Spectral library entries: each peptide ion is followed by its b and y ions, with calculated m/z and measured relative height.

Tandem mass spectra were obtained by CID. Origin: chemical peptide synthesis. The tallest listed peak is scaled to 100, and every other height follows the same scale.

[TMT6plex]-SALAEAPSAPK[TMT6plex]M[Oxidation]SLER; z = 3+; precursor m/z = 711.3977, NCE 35
Mz 701.403 Int 100.0 "b5"
Mz 680.876 Int 66.7 "y10(2+)"
Mz 772.440 Int 66.7 "b6"
Mz 956.525 Int 66.7 "b8"
Mz 979.537 Int 33.3 "b15(2+)"

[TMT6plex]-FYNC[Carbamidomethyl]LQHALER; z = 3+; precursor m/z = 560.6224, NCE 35
Mz 625.342 Int 100.0 "y5"
Mz 753.400 Int 96.0 "y6"
Mz 488.283 Int 68.0 "y4"
Mz 814.376 Int 40.0 "b4"
Mz 632.311 Int 36.0 "b8(2+)"
Mz 596.792 Int 35.0 "b7(2+)"
Mz 540.302 Int 27.0 "b2"
Mz 654.345 Int 26.0 "b3"
Mz 417.246 Int 25.0 "y3"
Mz 313.174 Int 24.0 "y5(2+)"
Mz 1055.518 Int 24.0 "b6"
Mz 513.761 Int 19.0 "y8(2+)"
Mz 927.460 Int 19.0 "b5"
Mz 688.853 Int 17.0 "b9(2+)"
Mz 377.239 Int 14.0 "b1"
Mz 175.119 Int 11.0 "y1"
Mz 304.162 Int 7.0 "y2"
Mz 866.484 Int 7.0 "y7"
Mz 433.746 Int 4.0 "y7(2+)"
Mz 652.314 Int 4.0 "y10(2+)"
Mz 209.126 Int 2.0 "y3(2+)"
Mz 570.783 Int 2.0 "y9(2+)"
Mz 1026.515 Int 2.0 "y8"

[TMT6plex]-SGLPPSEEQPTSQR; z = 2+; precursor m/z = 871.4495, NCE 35
Mz 1255.591 Int 100.0 "y11"
Mz 487.308 Int 51.0 "b3"
Mz 374.224 Int 21.0 "b2"
Mz 628.299 Int 17.0 "y11(2+)"
Mz 716.369 Int 13.0 "y6"
Mz 1154.589 Int 13.0 "b9"
Mz 1026.531 Int 12.0 "b8"
Mz 588.310 Int 10.0 "y5"
Mz 1158.539 Int 10.0 "y10"
Mz 845.411 Int 9.0 "y7"
Mz 317.202 Int 6.0 "b1"
Mz 897.488 Int 6.0 "b7"
Mz 1425.697 Int 5.0 "y13"
Mz 1061.486 Int 4.0 "y9"
Mz 584.361 Int 3.0 "b4"
Mz 1567.780 Int 3.0 "b13"
Mz 974.454 Int 2.0 "y8"
Mz 1352.690 Int 2.0 "b11"
Mz 1368.675 Int 2.0 "y12"
Mz 579.773 Int 1.0 "y10(2+)"
Mz 768.445 Int 1.0 "b6"

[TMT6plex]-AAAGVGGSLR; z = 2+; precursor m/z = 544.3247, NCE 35
Mz 787.442 Int 100.0 "y9"
Mz 800.446 Int 84.0 "b8"
Mz 599.371 Int 79.0 "b5"
Mz 301.207 Int 60.0 "b1"
Mz 645.368 Int 57.0 "y7"
Mz 716.405 Int 56.0 "y8"
Mz 443.282 Int 53.0 "b3"
Mz 500.303 Int 51.0 "b4"
Mz 372.244 Int 50.0 "b2"
Mz 913.530 Int 40.0 "b9"
Mz 713.414 Int 35.0 "b7"
Mz 489.278 Int 33.0 "y5"
Mz 656.393 Int 31.0 "b6"
Mz 175.119 Int 26.0 "y1"
Mz 358.706 Int 11.0 "y8(2+)"
Mz 588.346 Int 11.0 "y6"
Mz 288.203 Int 7.0 "y2"
Mz 432.257 Int 6.0 "y4"
Mz 375.235 Int 4.0 "y3"
Mz 323.188 Int 1.0 "y7(2+)"

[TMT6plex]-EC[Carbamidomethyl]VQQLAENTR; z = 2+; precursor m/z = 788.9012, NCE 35
Mz 1058.550 Int 100.0 "b7"
Mz 1187.593 Int 96.9 "b8"
Mz 987.513 Int 84.4 "b6"
Mz 519.252 Int 81.2 "y4"
Mz 874.429 Int 81.2 "b5"
Mz 590.289 Int 78.1 "y5"
Mz 1218.590 Int 68.8 "y10"
Mz 959.490 Int 65.6 "y8"
Mz 746.370 Int 62.5 "b4"
Mz 618.312 Int 56.2 "b3"
Mz 359.213 Int 50.0 "b1"
Mz 390.210 Int 40.6 "y3"
Mz 703.373 Int 40.6 "y6"
Mz 831.432 Int 31.2 "y7"
Mz 1402.683 Int 18.8 "b10"
Mz 1301.636 Int 15.6 "b9"
Mz 529.783 Int 6.2 "y9(2+)"
Mz 276.167 Int 3.1 "y2"

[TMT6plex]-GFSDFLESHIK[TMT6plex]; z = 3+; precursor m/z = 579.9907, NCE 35
Mz 489.360 Int 100.0 "y2"
Mz 376.276 Int 89.0 "y1"
Mz 636.319 Int 58.0 "b4"
Mz 625.306 Int 49.0 "b9(2+)"
Mz 551.827 Int 44.0 "y7(2+)"
Mz 626.419 Int 44.0 "y3"
Mz 783.387 Int 44.0 "b5"
Mz 313.713 Int 39.0 "y3(2+)"
Mz 1112.546 Int 30.0 "b8"
Mz 681.848 Int 28.0 "b10(2+)"
Mz 713.451 Int 24.0 "y4"
Mz 1025.514 Int 22.0 "b7"
Mz 896.472 Int 21.0 "b6"
Mz 357.229 Int 20.0 "y4(2+)"
Mz 421.750 Int 11.0 "y5(2+)"
Mz 842.493 Int 7.0 "y5"
Mz 478.292 Int 4.0 "y6(2+)"
Mz 434.260 Int 2.0 "b2"
Mz 521.292 Int 1.0 "b3"
Mz 609.340 Int 1.0 "y8(2+)"

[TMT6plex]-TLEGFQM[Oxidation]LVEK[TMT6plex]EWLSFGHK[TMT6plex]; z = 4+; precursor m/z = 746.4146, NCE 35
Mz 940.516 Int 100.0 "b12(2+)"
Mz 376.276 Int 90.9 "y1"
Mz 717.424 Int 81.8 "y4"
Mz 859.985 Int 81.8 "y10(2+)"
Mz 909.519 Int 72.7 "y11(2+)"
Mz 570.356 Int 63.7 "y3"
Mz 804.457 Int 63.7 "y5"
Mz 402.732 Int 36.4 "y5(2+)"
Mz 513.335 Int 36.4 "y2"
Mz 630.366 Int 36.4 "b4"
Mz 875.994 Int 36.4 "b11(2+)"
Mz 966.061 Int 36.4 "y12(2+)"
Mz 616.835 Int 27.3 "y8(2+)"
Mz 777.434 Int 27.3 "b5"
Mz 795.464 Int 27.3 "y9(2+)"
Mz 869.794 Int 27.3 "b18(3+)"
Mz 905.493 Int 27.3 "b6"
Mz 917.541 Int 27.3 "y6"
Mz 1033.555 Int 27.3 "b13(2+)"
Mz 1039.579 Int 27.3 "y13(2+)"
Mz 1052.528 Int 27.3 "b7"
Mz 1090.097 Int 27.3 "b14(2+)"
Mz 1133.613 Int 27.3 "b15(2+)"
Mz 257.171 Int 18.2 "y2(2+)"
Mz 359.216 Int 18.2 "y4(2+)"
Mz 530.645 Int 18.2 "y9(3+)"
Mz 552.314 Int 18.2 "y7(2+)"
Mz 573.345 Int 18.2 "b3"
Mz 606.682 Int 18.2 "y11(3+)"
Mz 644.377 Int 18.2 "y12(3+)"
Mz 693.388 Int 18.2 "y13(3+)"
Mz 736.075 Int 18.2 "y14(3+)"
Mz 285.682 Int 9.1 "y3(2+)"
Mz 459.274 Int 9.1 "y6(2+)"
Mz 1103.620 Int 9.1 "y7"
Mz 1165.612 Int 9.1 "b8"

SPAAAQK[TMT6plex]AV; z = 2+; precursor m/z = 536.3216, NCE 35
Mz 477.782 Int 100.0 "b8(2+)"
Mz 442.264 Int 96.0 "b7(2+)"
Mz 674.440 Int 23.0 "y4"
Mz 745.477 Int 21.0 "y5"
Mz 398.203 Int 18.0 "b5"
Mz 546.381 Int 18.0 "y3"
Mz 327.166 Int 11.0 "b4"
Mz 256.129 Int 9.0 "b3"
Mz 526.262 Int 9.0 "b6"
Mz 816.514 Int 9.0 "y6"
Mz 444.279 Int 8.0 "y7(2+)"
Mz 492.806 Int 8.0 "y8(2+)"
Mz 887.551 Int 4.0 "y7"
Mz 185.092 Int 3.0 "b2"
Mz 373.242 Int 2.0 "y5(2+)"
Mz 883.520 Int 1.0 "b7"

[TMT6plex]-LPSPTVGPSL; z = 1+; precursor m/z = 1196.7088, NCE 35
Mz 854.462 Int 100.0 "y9"
Mz 824.508 Int 89.0 "b6"
Mz 881.529 Int 49.0 "b7"
Mz 670.377 Int 41.0 "y7"
Mz 725.440 Int 38.0 "b5"
Mz 527.339 Int 17.0 "b3"
Mz 1065.614 Int 17.0 "b9"
Mz 343.254 Int 6.0 "b1"
Mz 472.277 Int 6.0 "y5"
Mz 757.409 Int 3.0 "y8"
Mz 373.208 Int 2.0 "y4"
Mz 440.307 Int 1.0 "b2"
Mz 624.392 Int 1.0 "b4"
Mz 978.582 Int 1.0 "b8"

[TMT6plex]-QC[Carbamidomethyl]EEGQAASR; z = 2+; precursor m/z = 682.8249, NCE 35
Mz 589.305 Int 100.0 "y6"
Mz 647.302 Int 86.0 "b3"
Mz 776.345 Int 82.0 "b4"
Mz 1007.421 Int 57.0 "y9"
Mz 718.348 Int 45.0 "y7"
Mz 961.425 Int 42.0 "b6"
Mz 1032.462 Int 40.0 "b7"
Mz 358.229 Int 34.0 "b1"
Mz 518.259 Int 32.0 "b2"
Mz 1103.499 Int 26.0 "b8"
Mz 1190.531 Int 26.0 "b9"
Mz 847.390 Int 16.0 "y8"
Mz 404.225 Int 9.0 "y4"
Mz 532.284 Int 9.0 "y5"
Mz 833.366 Int 9.0 "b5"
Mz 333.188 Int 7.0 "y3"
Mz 262.151 Int 4.0 "y2"
Mz 504.214 Int 4.0 "y9(2+)"
Mz 266.646 Int 1.0 "y5(2+)"

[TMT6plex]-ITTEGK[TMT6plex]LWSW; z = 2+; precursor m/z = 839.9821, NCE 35
Mz 694.421 Int 100.0 "b8(2+)"
Mz 737.937 Int 89.0 "b9(2+)"
Mz 545.350 Int 75.0 "b3"
Mz 601.381 Int 73.0 "b7(2+)"
Mz 1336.710 Int 59.0 "y9"
Mz 1005.572 Int 56.0 "y6"
Mz 674.392 Int 41.0 "b4"
Mz 343.254 Int 28.0 "b1"
Mz 1235.662 Int 21.0 "y8"
Mz 1134.615 Int 14.0 "y7"
Mz 444.302 Int 13.0 "b2"
Mz 1088.672 Int 9.0 "b6"
Mz 1201.756 Int 7.0 "b7"
Mz 731.414 Int 6.0 "b5"
Mz 948.550 Int 6.0 "y5"
Mz 292.129 Int 1.0 "y2"
Mz 1387.835 Int 1.0 "b8"

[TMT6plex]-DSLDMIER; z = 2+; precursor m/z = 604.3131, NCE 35
Mz 660.340 Int 100.0 "b4"
Mz 548.286 Int 98.0 "y4"
Mz 1033.507 Int 26.0 "b7"
Mz 791.381 Int 22.0 "b5"
Mz 863.429 Int 17.0 "y7"
Mz 904.465 Int 17.0 "b6"
Mz 345.197 Int 13.0 "b1"
Mz 175.119 Int 5.0 "y1"
Mz 545.313 Int 5.0 "b3"
Mz 432.229 Int 4.0 "b2"
Mz 663.313 Int 3.0 "y5"
Mz 776.397 Int 3.0 "y6"
Mz 417.246 Int 2.0 "y3"
Mz 304.162 Int 1.0 "y2"

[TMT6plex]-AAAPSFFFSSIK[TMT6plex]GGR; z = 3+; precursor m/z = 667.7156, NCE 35
Mz 779.933 Int 100.0 "y12(2+)"
Mz 646.420 Int 85.0 "y4"
Mz 921.503 Int 63.0 "b7"
Mz 850.970 Int 54.0 "y14(2+)"
Mz 774.435 Int 42.0 "b6"
Mz 815.451 Int 41.0 "y13(2+)"
Mz 443.282 Int 37.0 "b3"
Mz 914.014 Int 33.0 "b14(2+)"
Mz 301.207 Int 27.0 "b1"
Mz 372.244 Int 25.0 "b2"
Mz 627.366 Int 23.0 "b5"
Mz 614.356 Int 22.0 "y9(2+)"
Mz 687.890 Int 16.0 "y10(2+)"
Mz 846.536 Int 16.0 "y6"
Mz 933.568 Int 16.0 "y7"
Mz 759.504 Int 14.0 "y5"
Mz 856.992 Int 13.0 "b12(2+)"
Mz 885.503 Int 13.0 "b13(2+)"
Mz 1080.636 Int 12.0 "y8"
Mz 467.288 Int 11.0 "y7(2+)"
Mz 540.334 Int 11.0 "b4"
Mz 423.772 Int 10.0 "y6(2+)"
Mz 731.406 Int 7.0 "y11(2+)"
Mz 1227.705 Int 6.0 "y9"
Mz 289.162 Int 5.0 "y3"
Mz 1068.572 Int 4.0 "b8"
Mz 1558.858 Int 4.0 "y12"
Mz 380.256 Int 3.0 "y5(2+)"
Mz 1155.604 Int 3.0 "b9"
Mz 323.714 Int 2.0 "y4(2+)"
Mz 1242.636 Int 2.0 "b10"
Mz 1374.773 Int 2.0 "y10"
Mz 1461.805 Int 2.0 "y11"
Mz 232.140 Int 1.0 "y2"

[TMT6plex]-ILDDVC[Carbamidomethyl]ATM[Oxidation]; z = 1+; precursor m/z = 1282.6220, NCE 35
Mz 1117.576 Int 100.0 "b8"
Mz 686.392 Int 83.0 "b4"
Mz 1016.528 Int 71.0 "b7"
Mz 785.461 Int 55.0 "b5"
Mz 945.491 Int 50.0 "b6"
Mz 571.365 Int 45.0 "b3"
Mz 456.338 Int 7.0 "b2"
Mz 940.375 Int 3.0 "y8"